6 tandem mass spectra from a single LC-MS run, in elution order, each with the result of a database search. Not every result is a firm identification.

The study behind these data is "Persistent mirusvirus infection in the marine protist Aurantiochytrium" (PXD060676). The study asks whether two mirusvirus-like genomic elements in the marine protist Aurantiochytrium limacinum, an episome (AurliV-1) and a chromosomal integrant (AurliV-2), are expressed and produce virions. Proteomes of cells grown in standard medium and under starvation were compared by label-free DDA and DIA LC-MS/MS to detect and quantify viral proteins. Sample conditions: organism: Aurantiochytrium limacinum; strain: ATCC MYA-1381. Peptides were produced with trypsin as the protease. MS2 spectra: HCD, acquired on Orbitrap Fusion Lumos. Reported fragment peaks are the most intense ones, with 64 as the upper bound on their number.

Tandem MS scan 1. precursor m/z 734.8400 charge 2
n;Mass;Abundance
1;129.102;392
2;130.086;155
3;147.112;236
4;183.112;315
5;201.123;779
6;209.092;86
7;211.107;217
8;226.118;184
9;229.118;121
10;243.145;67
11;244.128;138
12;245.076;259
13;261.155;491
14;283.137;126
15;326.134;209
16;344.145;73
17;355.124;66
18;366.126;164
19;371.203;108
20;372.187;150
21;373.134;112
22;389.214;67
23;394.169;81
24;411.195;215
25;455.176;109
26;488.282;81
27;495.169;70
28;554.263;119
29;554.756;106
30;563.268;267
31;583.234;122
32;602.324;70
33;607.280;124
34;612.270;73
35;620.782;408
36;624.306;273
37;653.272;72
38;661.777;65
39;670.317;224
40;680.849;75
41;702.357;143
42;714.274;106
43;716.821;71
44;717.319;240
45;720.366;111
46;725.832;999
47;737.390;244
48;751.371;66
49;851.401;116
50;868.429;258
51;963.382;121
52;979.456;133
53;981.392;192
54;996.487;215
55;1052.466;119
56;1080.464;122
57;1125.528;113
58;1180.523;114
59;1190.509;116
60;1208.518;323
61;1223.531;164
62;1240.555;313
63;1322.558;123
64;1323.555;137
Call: no confident match

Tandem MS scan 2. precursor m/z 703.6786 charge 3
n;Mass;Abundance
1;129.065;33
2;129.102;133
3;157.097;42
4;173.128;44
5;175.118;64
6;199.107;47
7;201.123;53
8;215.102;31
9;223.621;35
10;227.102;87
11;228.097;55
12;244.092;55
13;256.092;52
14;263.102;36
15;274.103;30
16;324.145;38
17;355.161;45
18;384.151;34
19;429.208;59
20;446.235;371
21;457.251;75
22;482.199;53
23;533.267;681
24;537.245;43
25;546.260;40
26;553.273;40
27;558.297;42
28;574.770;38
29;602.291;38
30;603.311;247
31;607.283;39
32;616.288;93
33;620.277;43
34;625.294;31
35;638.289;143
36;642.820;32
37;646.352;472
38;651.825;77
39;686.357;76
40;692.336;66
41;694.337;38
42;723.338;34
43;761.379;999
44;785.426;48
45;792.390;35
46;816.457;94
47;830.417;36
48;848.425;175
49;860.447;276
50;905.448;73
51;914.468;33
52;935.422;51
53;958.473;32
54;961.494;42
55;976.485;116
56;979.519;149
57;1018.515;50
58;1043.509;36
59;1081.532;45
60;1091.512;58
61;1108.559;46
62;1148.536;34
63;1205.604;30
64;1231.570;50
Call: GVGGEHTPIGADGTVDISP[Oxidation]SAR (prob. 70%)
Peaks accounted for:
- y(1)+, 175.118
- y(4)+, 446.235
- y(4)++, 223.621
- y(5)+, 533.267
- y(6)+, 646.352
- y(7)+, 761.379
- y(8)+, 860.447
- y(9)+, 961.494
- y(10)+, 1018.515
- b(2)+, 157.097
- b(6)+, 537.245
- b(7)+, 638.289
- b(9)+, 848.425
- b(10)+, 905.448
- b(11)+, 976.485
- b(12)+, 1091.512
- b(12)++, 546.260
- b(13)+, 1148.536
- b(13)++, 574.770
- b(14)++, 625.294
- y(4)-NH3+, 429.208
- b(7)-H2O+, 620.277
- b(9)-H2O+, 830.417
- b(11)-H2O+, 958.473
- b(14)-H2O+, 1231.570
- b(14)-H2O++, 616.288
- b(16)-H2O++, 723.338
- a(2)+, 129.102
- int GA, 129.065
- int TV-CO, 173.128
- int TP, 199.107
- int TV, 201.123
- int VD, 215.102
- int GGE, 244.092
- int DGT-H2O, 256.092
- int DGT, 274.103

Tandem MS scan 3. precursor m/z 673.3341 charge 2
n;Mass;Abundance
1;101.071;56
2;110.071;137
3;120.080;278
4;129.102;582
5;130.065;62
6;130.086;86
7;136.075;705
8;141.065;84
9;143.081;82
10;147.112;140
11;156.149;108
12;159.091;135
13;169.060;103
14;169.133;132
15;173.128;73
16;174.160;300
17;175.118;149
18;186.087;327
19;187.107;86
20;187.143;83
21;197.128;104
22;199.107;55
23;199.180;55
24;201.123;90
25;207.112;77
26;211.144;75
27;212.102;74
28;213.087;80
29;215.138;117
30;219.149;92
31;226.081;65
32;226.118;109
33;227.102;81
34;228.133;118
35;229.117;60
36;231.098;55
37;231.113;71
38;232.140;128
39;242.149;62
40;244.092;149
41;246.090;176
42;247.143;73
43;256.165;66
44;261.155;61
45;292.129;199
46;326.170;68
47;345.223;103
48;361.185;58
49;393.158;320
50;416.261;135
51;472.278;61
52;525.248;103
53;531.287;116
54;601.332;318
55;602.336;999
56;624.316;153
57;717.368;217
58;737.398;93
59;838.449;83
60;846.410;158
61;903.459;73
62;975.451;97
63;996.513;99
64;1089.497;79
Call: ANYGTTLVCGFAK at M+1 (prob. 99%)
Modifications: none
Formula: C60H93N15O18S
Monoisotopic mass: 1343.6544 Da
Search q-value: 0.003
Peaks accounted for:
- y(1)+, 147.112
- y(5)+, 525.248
- y(6)+, 624.316
- y(7)+, 737.398
- y(8)+, 838.449
- y(10)+, 996.513
- b(2)+, 186.087
- y(1)-H2O+, 129.102
- y(1)-NH3+, 130.086
- y(2)-NH3+, 201.123
- b(2)-NH3+, 169.060
- Imm-F, 120.080
- Imm-Y, 136.075

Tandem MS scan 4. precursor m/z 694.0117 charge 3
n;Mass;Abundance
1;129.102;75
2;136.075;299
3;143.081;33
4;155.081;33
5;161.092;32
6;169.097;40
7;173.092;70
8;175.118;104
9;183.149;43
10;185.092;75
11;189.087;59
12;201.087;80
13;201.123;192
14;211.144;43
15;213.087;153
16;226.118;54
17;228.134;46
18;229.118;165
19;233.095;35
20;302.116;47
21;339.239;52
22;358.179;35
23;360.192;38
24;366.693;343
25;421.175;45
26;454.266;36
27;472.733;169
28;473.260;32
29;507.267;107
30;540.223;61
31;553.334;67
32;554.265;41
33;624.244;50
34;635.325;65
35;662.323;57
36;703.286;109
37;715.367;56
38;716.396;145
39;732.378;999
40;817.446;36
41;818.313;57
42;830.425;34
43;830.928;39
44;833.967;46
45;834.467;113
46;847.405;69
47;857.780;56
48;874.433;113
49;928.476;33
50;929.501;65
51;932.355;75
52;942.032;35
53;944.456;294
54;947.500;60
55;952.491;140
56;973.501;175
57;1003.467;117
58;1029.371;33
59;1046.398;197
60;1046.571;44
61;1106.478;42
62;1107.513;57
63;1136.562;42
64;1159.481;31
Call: unknown

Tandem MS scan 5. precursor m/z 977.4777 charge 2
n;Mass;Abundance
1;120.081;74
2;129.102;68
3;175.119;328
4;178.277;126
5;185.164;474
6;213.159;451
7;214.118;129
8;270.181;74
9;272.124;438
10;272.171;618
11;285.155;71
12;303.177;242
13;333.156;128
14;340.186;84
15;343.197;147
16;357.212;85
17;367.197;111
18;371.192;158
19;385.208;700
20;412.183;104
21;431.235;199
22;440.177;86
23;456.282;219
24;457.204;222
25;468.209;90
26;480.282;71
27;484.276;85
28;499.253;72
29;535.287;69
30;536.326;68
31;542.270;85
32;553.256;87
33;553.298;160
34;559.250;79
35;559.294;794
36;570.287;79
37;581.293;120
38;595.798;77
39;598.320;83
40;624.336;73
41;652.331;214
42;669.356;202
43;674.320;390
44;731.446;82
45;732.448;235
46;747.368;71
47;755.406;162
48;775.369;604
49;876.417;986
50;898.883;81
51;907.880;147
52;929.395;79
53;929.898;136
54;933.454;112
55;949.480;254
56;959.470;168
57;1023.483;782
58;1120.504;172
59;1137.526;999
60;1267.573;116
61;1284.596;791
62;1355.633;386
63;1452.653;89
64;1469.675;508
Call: LVGDVNAFNFTTDQQQR at M+1 (prob. 99%)
Modifications: none
Formula: C84H129N25O29
Monoisotopic mass: 1951.9388 Da
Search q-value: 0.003
Peaks accounted for:
- y(1)+, 175.119
- y(2)+, 303.177
- y(3)+, 431.235
- y(4)+, 559.294
- y(5)+, 674.320
- y(6)+, 775.369
- y(7)+, 876.417
- y(8)+, 1023.483
- y(9)+, 1137.526
- y(10)+, 1284.596
- y(11)+, 1355.633
- y(12)+, 1469.675
- b(2)+, 213.159
- b(3)+, 270.181
- b(4)+, 385.208
- b(5)+, 484.276
- b(6)+, 598.320
- b(7)+, 669.356
- y(4)-NH3+, 542.270
- y(9)-NH3+, 1120.504
- y(10)-NH3+, 1267.573
- y(12)-NH3+, 1452.653
- b(4)-H2O+, 367.197
- b(6)-NH3+, 581.293
- b(7)-NH3+, 652.331
- a(2)+, 185.164
- a(4)+, 357.212
- a(5)+, 456.282
- int VN, 214.118
- int VGD, 272.124
- int VNA, 285.155
- int NAF, 333.156
- int VGDV, 371.192
- Imm-F, 120.081

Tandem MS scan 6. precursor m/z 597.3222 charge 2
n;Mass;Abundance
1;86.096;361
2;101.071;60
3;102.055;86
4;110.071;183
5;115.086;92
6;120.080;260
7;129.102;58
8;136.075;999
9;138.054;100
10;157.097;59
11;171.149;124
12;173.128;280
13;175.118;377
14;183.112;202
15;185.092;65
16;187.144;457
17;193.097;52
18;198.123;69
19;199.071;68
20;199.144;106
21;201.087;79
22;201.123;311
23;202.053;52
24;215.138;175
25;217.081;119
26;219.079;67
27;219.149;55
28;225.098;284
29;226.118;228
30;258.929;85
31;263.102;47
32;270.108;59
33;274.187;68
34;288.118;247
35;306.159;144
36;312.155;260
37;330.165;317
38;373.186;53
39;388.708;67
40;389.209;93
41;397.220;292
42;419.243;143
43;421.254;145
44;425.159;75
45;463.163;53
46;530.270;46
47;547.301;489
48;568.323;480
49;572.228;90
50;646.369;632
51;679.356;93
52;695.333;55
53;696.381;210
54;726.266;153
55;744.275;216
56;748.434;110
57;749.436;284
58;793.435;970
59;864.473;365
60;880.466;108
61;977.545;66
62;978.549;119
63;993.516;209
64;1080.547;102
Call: unidentified